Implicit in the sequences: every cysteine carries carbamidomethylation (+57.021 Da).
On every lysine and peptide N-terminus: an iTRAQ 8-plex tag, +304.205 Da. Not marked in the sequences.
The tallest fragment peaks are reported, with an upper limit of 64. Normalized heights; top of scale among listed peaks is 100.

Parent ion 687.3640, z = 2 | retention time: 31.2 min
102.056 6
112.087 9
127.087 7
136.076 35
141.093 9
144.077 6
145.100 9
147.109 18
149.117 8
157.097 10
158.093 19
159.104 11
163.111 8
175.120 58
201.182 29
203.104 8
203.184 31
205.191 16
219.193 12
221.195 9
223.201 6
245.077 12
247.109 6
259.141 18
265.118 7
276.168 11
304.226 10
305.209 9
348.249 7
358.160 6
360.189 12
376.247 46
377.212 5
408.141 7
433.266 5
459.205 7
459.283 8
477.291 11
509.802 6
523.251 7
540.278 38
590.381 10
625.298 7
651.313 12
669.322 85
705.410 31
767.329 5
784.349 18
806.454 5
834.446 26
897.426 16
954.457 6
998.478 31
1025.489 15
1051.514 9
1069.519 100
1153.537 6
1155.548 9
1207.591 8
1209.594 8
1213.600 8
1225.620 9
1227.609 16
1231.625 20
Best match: ATLDEYTTR (99%)
PTMs: only the fixed ones; Theoretical neutral mass: 1372.7141 Da; Precursor mass error: -0.5 ppm; Explained intensity: 57%; Cleavages seen: 8 of 8; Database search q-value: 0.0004; Order not fixed by the main ion series: none
What each peak is: 102.056: immonium E, 112.087: immonium R-NH3, 136.076: immonium Y, 158.093: y1-NH3, 175.120: y1, 203.104: int(TT), 245.077: int(DE), 247.109: int(YT-H2O), 259.141: y2-NH3, 265.118: int(YT), 276.168: y2, 348.249: a1, 358.160: int(LDE), 360.189: y3-NH3, 376.247: b1, 377.212: y3, 408.141: int(DEY), 459.205: int(TLDE), 459.283: b2-H2O, 477.291: b2, 523.251: y4-NH3, 540.278: y4, 590.381: b3, 651.313: y5-H2O, 669.322: y5, 705.410: b4, 767.329: y6-NH3, 784.349: y6, 806.454: a5, 834.446: b5, 897.426: y7, 998.478: y8

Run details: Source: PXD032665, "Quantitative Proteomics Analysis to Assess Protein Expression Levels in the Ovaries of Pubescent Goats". The specimen is from Capra hircus. The sample: strain: Anhui white goat; material: ovary; itraq mix: prepubertal and pubertal ovaries. Proteolysis was carried out with trypsin. These spectra were measured on Q Exactive HF.